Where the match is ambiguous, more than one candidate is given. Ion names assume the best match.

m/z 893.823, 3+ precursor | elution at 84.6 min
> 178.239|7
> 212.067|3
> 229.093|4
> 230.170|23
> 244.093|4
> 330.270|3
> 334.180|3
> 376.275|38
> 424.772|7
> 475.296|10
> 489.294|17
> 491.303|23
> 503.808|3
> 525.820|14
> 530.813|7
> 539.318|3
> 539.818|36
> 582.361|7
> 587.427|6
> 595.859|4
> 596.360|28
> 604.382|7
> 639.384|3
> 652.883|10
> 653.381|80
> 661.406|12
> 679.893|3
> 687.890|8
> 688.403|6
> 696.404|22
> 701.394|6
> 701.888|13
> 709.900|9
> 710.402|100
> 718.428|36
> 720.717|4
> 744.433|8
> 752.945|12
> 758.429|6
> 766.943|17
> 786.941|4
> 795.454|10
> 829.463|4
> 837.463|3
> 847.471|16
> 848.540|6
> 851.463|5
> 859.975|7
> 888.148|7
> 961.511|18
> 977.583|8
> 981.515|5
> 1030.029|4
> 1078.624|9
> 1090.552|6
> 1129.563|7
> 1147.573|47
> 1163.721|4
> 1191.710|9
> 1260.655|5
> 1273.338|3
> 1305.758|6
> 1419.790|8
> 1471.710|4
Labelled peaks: 229.093 internal NN, 230.170 intact tag, 244.093 internal NE, 376.275 y1+, 424.772 b3++, 489.294 b4++, 491.303 y2+, 530.813 b5-H2O++, 539.818 b5++, 587.427 b1+, 596.360 b6++, 604.382 y3+, 653.381 b7++, 661.406 y4+, 701.394 y5-NH3+, 701.888 b8-NH3++, 710.402 b8++, 718.428 y5+, 758.429 b9-NH3++, 766.943 b9++, 786.941 b10-NH3++, 795.454 b10++, 829.463 y6-H2O+, 847.471 y6+, 848.540 b3+, 851.463 b11-NH3++, 859.975 b11++, 888.148 parent-NH3+++, 961.511 y7+, 977.583 b4+, 981.515 b13++, 1030.029 b15-NH3++, 1078.624 b5+, 1090.552 y8+, 1129.563 y9-H2O+, 1147.573 y9+, 1163.721 a6+, 1191.710 b6+, 1260.655 y10+, 1305.758 b7+, 1419.790 b8+, 1471.710 y12-NH3+
Candidate sequences: {"[TMT6plex]-K[TMT6plex]FNETLNNIGENEGGIDK[TMT6plex]": "99%"}
Chemical formula: C108[13C]12H194N27[15N]3O38 | Theoretical neutral mass: 2678.4484 Da | Matched intensity: 82% | Bonds covered: 16 of 17 | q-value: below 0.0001 | Protein match: 1,4-alpha-glucan-branching enzyme (GBE1, Q6T308) | Protein positions: 48-65

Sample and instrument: The sample was taken from Felis catus. Sample details: material: kidney medulla. Enzymatic digestion was performed using trypsin. For these measurements the instrument was Orbitrap Fusion Lumos.